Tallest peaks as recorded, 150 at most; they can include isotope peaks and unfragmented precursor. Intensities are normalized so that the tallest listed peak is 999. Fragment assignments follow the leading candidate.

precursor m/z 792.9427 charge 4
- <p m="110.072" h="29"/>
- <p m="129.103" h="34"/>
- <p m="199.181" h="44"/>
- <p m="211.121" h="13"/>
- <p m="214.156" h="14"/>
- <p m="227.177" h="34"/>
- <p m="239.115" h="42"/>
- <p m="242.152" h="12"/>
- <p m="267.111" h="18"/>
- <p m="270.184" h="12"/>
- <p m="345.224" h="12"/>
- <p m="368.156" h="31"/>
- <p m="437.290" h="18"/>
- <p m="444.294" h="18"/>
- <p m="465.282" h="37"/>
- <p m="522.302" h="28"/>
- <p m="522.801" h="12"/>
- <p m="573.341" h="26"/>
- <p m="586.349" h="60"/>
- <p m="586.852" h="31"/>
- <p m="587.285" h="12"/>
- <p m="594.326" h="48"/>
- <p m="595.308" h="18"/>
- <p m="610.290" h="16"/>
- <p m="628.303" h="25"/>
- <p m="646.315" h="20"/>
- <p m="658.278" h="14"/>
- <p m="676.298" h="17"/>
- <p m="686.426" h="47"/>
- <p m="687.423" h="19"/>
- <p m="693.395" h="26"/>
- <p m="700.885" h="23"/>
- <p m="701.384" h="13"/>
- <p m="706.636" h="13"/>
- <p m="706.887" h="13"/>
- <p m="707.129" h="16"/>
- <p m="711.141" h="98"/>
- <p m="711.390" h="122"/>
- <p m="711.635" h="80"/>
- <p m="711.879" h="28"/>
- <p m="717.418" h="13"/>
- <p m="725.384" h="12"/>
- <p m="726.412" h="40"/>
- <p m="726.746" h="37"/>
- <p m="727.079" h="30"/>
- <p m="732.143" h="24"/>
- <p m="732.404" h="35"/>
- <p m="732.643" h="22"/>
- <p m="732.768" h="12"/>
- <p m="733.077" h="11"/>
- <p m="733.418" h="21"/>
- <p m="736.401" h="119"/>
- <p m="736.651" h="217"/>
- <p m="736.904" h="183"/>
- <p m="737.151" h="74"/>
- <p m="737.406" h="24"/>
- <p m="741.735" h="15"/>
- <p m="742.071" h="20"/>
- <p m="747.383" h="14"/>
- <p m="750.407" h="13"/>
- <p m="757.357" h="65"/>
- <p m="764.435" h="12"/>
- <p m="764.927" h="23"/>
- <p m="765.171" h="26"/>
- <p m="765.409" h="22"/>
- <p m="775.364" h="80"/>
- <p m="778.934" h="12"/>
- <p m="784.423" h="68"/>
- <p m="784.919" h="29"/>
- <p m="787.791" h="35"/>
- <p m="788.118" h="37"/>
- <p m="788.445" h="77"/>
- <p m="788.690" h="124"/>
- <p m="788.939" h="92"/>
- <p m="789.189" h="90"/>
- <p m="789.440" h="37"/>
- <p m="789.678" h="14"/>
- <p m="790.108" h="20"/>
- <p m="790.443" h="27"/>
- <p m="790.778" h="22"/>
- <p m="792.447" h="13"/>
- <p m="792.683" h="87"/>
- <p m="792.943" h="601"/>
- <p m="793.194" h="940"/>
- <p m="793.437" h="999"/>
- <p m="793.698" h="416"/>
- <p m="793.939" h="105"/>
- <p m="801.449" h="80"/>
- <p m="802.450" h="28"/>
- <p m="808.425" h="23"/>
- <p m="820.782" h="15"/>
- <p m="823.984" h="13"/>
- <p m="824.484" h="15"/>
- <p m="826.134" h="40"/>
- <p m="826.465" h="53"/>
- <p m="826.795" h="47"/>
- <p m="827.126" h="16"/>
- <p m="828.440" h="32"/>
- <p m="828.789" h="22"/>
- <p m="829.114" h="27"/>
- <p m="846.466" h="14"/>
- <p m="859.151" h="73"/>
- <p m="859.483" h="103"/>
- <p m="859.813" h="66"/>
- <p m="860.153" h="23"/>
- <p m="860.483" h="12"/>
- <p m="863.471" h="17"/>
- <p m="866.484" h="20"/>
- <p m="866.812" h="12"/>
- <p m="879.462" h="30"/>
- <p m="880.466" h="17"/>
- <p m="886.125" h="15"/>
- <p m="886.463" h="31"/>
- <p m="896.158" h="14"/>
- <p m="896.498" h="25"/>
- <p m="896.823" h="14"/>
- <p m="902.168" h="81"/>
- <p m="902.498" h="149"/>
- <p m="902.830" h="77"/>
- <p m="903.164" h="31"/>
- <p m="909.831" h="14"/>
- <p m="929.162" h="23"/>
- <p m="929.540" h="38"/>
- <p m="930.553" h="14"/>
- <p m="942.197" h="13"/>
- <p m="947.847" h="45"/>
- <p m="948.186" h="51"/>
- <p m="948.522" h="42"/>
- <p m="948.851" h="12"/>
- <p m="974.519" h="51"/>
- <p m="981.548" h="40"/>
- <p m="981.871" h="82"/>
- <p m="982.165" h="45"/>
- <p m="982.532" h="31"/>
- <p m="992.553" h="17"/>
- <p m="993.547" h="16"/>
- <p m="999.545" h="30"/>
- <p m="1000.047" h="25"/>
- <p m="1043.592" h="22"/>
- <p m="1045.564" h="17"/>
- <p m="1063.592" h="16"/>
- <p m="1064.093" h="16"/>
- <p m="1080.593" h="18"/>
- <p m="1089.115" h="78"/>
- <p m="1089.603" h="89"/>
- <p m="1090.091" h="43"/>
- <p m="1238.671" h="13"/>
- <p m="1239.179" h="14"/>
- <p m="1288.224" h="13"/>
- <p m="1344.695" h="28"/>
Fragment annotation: y3 (345.22); y4 (444.29); y5 (573.34); y6 (686.43); y7 (801.45); y8 (929.54); y9 (1043.59); y9++ (522.30); y10++ (586.35); y13++ (700.89); y14++ (765.41); y16++ (863.47); y20++ (1089.12); y20+++ (726.41); y22+++ (787.79); y23++ (1238.67); y23+++ (826.13); y24++ (1288.22); y24+++ (859.15); y25+++ (902.17); y26+++ (947.85); y26++++ (711.14); y27+++ (981.55); y27++++ (736.40); b2 (227.18); b4 (465.28); b5 (594.33); b6 (693.40); b7 (808.43); b8 (879.46); b9 (992.55); b10 (1089.60); b19++ (999.55); b20++ (1063.59); b22+++ (790.11); b23+++ (828.44); b26+++ (942.20); y7-NH3 (784.42); y18-NH3++ (982.53); y20-NH3++ (1080.59); b9-H2O (974.52); a2 (199.18); a4 (437.29); precursor-H2O++++ (788.45); precursor-NH3++++ (788.69); precursor++++ (792.94); TH-CO internal (211.12); TH internal (239.12); HE internal (267.11); VIG internal (270.18); THE internal (368.16); H immonium (110.07); y9++ isotope (522.80); y10++ isotope (586.85); y6 isotope (687.42); y13++ isotope (701.38); y26++++ isotope (711.39); y26++++ 2nd isotope (711.64); y20+++ isotope (726.75); y20+++ 2nd isotope (727.08); y27++++ isotope (736.65); y27++++ 2nd isotope (736.90); y27++++ 3rd isotope (737.15); precursor-NH3++++ isotope (788.94); precursor-NH3++++ 2nd isotope (789.19); precursor-NH3++++ 3rd isotope (789.44); b22+++ isotope (790.44); b22+++ 2nd isotope (790.78); precursor++++ isotope (793.19); y7 isotope (802.45); y23+++ isotope (826.47); y23+++ 2nd isotope (826.80); y23+++ 3rd isotope (827.13); y24+++ isotope (859.48); y24+++ 2nd isotope (859.81); y24+++ 3rd isotope (860.15); b8 isotope (880.47); y25+++ isotope (902.50); y25+++ 2nd isotope (902.83); y25+++ 3rd isotope (903.16); y26+++ isotope (948.19); y26+++ 2nd isotope (948.52); y26+++ 3rd isotope (948.85); b19++ isotope (1000.05); b20++ isotope (1064.09); y23++ isotope (1239.18)
Sequences that fit:
* LITHEVDALPVVRPVEGGDKNKDLEVIGR [secure, 99%]
Mods: none
Chemical formula: C139H234N40O44
Calculated mass: 3167.7303 Da
Matched intensity: 65%
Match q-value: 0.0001
Neutral mass: 3167.742 Da
Order not shown by the fragments: V11-R13, P14-V15, G17-D19, I27-R29
Probably co-isolated: QIANNAGAEGSVVVEK (2+, m/z 793.41): b2 (242.15); y7 (717.42); y8 (846.47); y11 (1045.56); y14 (1344.70)

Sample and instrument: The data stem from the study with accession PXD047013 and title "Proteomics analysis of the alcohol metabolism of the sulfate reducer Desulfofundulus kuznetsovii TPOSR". This one is from Desulfofundulus sp. TPOSR. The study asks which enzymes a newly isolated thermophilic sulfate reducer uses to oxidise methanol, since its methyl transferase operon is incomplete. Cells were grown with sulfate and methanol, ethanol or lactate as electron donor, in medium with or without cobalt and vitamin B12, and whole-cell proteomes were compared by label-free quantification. Sample conditions: strain: TPOSR (DSM 110707); genome: GCF_011393055.1; material: cells; treatment: lactate (20 mM) as electron donor; time: mid-exponential phase. The digesting enzyme was trypsin. These are HCD spectra acquired on Orbitrap Exploris 480.